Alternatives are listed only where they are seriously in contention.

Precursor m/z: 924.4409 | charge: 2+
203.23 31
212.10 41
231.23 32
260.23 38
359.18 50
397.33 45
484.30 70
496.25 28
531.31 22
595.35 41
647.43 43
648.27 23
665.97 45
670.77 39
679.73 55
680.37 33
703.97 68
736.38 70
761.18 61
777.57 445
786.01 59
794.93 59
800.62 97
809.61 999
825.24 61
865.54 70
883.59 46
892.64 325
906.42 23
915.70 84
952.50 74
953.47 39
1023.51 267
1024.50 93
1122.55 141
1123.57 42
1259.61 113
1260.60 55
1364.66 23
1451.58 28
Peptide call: TEPNM(+15.99)HVASFAYSHIK [confident, 99%]
Modifications: oxidation on M5; Theoretical neutral mass: 1846.8672 Da; Explained intensity: 64%; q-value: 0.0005; Observed mass: 1846.867 Da; Stretches of unproven order: T1-E2, P3-N4, F10-A11, I15-K16
Fragment matches:
203.23 31 a2
212.10 41 ?
231.23 32 b2
260.23 38 y2
359.18 50 ?
397.33 45 y3
484.30 70 y4
496.25 28 ?
531.31 22 ?
595.35 41 ?
647.43 43 y5
648.27 23 y5 isotope
665.97 45 ?
670.77 39 ?
679.73 55 ?
680.37 33 ?
703.97 68 y12++
736.38 70 ?
761.18 61 ?
777.57 445 ?
786.01 59 ?
794.93 59 ?
800.62 97 y14-H2O++
809.61 999 y14++
825.24 61 b7
865.54 70 y7
883.59 46 ?
892.64 325 ?
906.42 23 ?
915.70 84 p-H2O++
952.50 74 y8
953.47 39 y8 isotope
1023.51 267 y9
1024.50 93 y9 isotope
1122.55 141 y10
1123.57 42 y10 isotope
1259.61 113 y11
1260.60 55 y11 isotope
1364.66 23 b12
1451.58 28 b13

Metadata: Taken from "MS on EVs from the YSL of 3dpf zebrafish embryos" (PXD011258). The sample is from Danio rerio. Conditions of this sample: material: extracellular vesicles. The digesting enzyme was trypsin. Setup: LTQ Orbitrap, HCD. Fragments were measured at unit resolution, so match them within 0.5 m/z.